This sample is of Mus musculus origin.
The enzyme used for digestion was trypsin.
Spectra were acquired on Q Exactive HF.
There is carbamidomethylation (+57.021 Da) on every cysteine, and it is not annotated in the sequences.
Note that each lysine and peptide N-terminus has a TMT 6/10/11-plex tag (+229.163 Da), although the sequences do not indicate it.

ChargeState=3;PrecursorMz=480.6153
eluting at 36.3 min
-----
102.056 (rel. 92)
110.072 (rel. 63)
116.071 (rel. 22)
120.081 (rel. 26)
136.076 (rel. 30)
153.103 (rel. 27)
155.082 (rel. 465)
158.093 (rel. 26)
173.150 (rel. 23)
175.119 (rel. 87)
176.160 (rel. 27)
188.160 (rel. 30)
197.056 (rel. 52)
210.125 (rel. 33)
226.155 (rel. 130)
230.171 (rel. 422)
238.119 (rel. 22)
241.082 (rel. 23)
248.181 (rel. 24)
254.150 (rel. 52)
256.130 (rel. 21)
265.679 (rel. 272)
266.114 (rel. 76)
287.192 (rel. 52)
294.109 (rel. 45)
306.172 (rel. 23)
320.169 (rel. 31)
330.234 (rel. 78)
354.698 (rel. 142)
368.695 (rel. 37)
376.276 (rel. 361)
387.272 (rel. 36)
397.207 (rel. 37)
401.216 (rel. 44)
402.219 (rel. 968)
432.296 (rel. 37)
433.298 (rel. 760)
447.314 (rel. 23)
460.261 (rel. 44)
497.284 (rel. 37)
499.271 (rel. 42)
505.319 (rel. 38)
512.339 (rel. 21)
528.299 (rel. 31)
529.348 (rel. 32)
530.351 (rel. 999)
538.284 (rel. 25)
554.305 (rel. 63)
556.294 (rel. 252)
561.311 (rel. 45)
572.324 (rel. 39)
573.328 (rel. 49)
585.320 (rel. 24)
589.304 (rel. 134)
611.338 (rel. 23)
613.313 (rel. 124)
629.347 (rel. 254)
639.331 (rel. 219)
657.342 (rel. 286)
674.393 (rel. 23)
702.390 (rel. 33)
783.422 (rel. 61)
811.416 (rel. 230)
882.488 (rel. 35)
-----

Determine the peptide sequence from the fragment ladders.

Precursor: m/z 480.6153; charge: 3+; neutral mass: 1438.824 Da.

y ladder as read from the C-terminus, with water plus a proton (19.018) as the base:
y1 376.276: +357.258 = K(+229.16)
y2 433.298: +57.022 = G
y3 530.351: +97.053 = P
Step from the last y ion to MH+: 909.48 = unidentified residues

Take a proton (1.007) as the start and read the b series from the N-terminus:
b1 287.192: +286.185 = G with the terminal +229.16
b2 402.219: +115.027 = D
b3 499.271: +97.052 = P
b4 556.294: +57.023 = G
b5 657.342: +101.048 = T
b7 811.416: +154.074 = a mass that would fit G + P

b 811.416 plus y 530.351 differs from the neutral mass plus two protons by 99.07 = V

Putting the steps together: GDPGT[154.074 Da]VPGK. This is not a full sequence.

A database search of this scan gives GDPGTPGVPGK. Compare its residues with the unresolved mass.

154.074 Da is PG, whose residues add up to 154.074.
Peptide mass: 1438.819 Da (calculated).

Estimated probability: 99%
Identified fragments: {"internal PG": 155.082, "intact tag": 230.171, "internal PGT-H2O": 238.119, "internal PGV": 254.150, "internal PGT": 256.130, "y3²⁺": 265.679, "b1": 287.192, "y1": 376.276, "b2": 402.219, "y2": 433.298, "b3": 499.271, "y3-H2O": 512.339, "a4": 528.299, "y3": 530.351, "b4-H2O": 538.284, "b4": 556.294, "a5": 629.347, "b5-H2O": 639.331, "b5": 657.342, "a7": 783.422, "b7": 811.416}